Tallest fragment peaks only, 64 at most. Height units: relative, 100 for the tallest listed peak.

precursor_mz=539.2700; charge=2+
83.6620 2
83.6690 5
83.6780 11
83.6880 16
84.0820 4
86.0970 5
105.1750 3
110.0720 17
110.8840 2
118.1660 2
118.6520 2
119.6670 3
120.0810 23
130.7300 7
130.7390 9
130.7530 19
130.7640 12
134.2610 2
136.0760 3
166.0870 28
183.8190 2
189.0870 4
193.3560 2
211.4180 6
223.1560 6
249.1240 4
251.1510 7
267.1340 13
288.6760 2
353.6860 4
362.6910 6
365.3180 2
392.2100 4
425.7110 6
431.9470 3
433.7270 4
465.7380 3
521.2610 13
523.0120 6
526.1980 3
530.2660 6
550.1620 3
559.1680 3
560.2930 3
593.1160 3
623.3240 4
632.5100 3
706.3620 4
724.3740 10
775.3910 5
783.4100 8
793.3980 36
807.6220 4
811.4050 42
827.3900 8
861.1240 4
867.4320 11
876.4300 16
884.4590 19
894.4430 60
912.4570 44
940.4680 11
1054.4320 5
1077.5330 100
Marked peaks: 166.0870 y1; 267.1340 y2; 827.3900 y7; 940.4680 y8; 251.1510 b2; 623.3240 b5; 724.3740 b6; 362.6910 b6^2; 811.4050 b7; 912.4570 b8; 249.1240 y2-H2O; 706.3620 b6-H2O; 353.6860 b6-H2O^2; 793.3980 b7-H2O; 894.4430 b8-H2O; 223.1560 a2; 783.4100 a7; 884.4590 a8; 530.2660 parent-H2O^2; 1077.5330 parent; 189.0870 int. TS; 86.0970 L/I immonium; 110.0720 H immonium; 120.0810 F immonium
Assignment: HLRSETSTF
ID confidence: almost certain, 99%
Other contenders: n/a
Modified residues: none; Chemical formula: C46H72N14O16; Theoretical neutral mass: 1076.5251 Da; Precursor error: +0.3 ppm; Taxon: Homo sapiens; Measured neutral mass: 1076.525 Da; Residues the ladder does not order: R3-E5

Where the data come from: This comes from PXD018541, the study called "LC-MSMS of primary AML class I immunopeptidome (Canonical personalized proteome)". organism=Homo sapiens. Protease treatment was omitted before the peptides were measured. Measurements were performed with Q Exactive HF as the instrument.